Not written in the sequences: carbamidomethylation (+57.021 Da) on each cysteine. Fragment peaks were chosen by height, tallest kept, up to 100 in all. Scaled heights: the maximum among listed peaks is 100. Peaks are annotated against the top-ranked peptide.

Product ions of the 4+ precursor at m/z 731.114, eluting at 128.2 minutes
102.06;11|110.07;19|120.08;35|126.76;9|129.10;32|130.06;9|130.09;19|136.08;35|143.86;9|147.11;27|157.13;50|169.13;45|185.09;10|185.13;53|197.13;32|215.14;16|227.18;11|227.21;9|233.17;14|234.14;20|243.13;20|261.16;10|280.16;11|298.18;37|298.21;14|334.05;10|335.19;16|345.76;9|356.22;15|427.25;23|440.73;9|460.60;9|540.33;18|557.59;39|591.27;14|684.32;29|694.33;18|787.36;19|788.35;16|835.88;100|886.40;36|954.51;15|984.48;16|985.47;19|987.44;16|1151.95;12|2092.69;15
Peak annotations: 147.11 = y1+; 234.14 = y2+; 335.19 = y3+; 684.32 = y6+; 694.33 = y12++; 787.36 = y14++; 835.88 = y15++; 557.59 = y15+++; 886.40 = y16++; 591.27 = y16+++; 984.48 = y18++; 185.13 = b2+; 298.21 = b3+; 427.25 = b4+; 540.33 = b5+; 954.51 = b9+; 129.10 = y1-H2O+; 130.09 = y1-NH3+; 157.13 = a2+; 169.13 = internal PV-CO; 197.13 = internal PV; 215.14 = internal LE-CO; 227.18 = internal LL; 243.13 = internal LE; 280.16 = internal PVT-H2O; 298.18 = internal PVT; 356.22 = internal LLE; 102.06 = immonium E; 136.08 = immonium Y
Likeliest peptide: ALLELLDDAPVTPGETRPAYDGYETSK
Chance of being right: 99%
PTMs: none | Calculated mass: 2920.4342 Da | Explained intensity: 77% | Bonds covered: 13 of 26 | Protein: Lipid-binding protein (DASC09_013650, A0AAV5QI27) | Residues: 222-248

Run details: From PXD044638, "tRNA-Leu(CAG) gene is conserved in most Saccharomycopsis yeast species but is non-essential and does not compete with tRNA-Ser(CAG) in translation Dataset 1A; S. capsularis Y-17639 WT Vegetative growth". Material from Saccharomycopsis capsularis was analysed. Sample conditions: strain: NRRL Y-17639; genotype: wild type; material: cells; medium: YPD agar; time: vegetative growth, 3 days. Peptides were produced with trypsin as the protease. Instrument and fragmentation method: Q Exactive, HCD.